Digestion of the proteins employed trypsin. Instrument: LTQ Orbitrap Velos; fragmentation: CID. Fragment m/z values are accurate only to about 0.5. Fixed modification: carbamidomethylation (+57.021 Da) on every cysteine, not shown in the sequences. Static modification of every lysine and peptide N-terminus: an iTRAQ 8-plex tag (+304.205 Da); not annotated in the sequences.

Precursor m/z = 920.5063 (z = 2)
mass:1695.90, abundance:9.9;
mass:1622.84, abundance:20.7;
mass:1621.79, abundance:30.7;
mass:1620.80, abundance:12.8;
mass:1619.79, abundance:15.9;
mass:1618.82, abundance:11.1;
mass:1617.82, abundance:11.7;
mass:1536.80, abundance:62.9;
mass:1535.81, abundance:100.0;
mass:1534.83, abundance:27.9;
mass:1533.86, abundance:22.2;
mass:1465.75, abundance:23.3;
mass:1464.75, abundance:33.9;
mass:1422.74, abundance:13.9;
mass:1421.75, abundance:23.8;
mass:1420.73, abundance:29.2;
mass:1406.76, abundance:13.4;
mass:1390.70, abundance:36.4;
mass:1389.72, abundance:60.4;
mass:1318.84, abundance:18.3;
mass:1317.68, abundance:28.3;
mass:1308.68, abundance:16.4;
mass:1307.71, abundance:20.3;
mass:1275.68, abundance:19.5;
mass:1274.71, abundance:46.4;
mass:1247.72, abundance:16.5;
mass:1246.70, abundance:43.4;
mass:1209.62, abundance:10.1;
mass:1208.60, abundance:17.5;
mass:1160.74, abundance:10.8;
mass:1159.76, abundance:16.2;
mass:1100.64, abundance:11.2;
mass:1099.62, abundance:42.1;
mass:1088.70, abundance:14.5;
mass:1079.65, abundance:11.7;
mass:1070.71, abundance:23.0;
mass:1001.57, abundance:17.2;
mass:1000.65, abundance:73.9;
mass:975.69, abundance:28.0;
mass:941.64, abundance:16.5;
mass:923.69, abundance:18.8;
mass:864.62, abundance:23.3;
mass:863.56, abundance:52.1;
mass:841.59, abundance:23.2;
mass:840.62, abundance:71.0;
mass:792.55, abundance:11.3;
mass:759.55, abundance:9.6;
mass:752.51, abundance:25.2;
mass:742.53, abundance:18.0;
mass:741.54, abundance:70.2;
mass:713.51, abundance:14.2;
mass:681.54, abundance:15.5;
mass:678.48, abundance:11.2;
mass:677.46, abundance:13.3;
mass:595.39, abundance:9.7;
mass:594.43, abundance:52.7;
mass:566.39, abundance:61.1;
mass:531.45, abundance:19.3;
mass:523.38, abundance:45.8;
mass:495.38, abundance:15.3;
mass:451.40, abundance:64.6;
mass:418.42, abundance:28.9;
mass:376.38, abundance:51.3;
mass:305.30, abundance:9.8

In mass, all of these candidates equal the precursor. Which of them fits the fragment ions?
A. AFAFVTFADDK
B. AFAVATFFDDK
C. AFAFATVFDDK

A, AFAFVTFADDK. A count of matched b and y ions gives 19 for A, 13 for B and 14 for C.

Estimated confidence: confident, 99%
Explained peaks: [(376.38, "b1"), (451.40, "y1"), (495.38, "a2"), (523.38, "b2"), (566.39, "y2 or a3"), (594.43, "b3"), (595.39, "b3 13C"), (681.54, "y3"), (713.51, "a4"), (741.54, "b4"), (742.53, "b4 13C"), (752.51, "y4"), (840.62, "b5"), (841.59, "b5 13C"), (941.64, "b6"), (1000.65, "y6"), (1001.57, "y6 13C"), (1070.71, "b7-H2O"), (1088.70, "b7"), (1099.62, "y7"), (1100.64, "y7 13C"), (1159.76, "b8"), (1160.74, "b8 13C"), (1246.70, "y8"), (1247.72, "y8 13C"), (1274.71, "b9"), (1275.68, "b9 13C"), (1317.68, "y9"), (1318.84, "y9 13C"), (1389.72, "b10"), (1390.70, "b10 13C"), (1464.75, "y10"), (1465.75, "y10 13C")]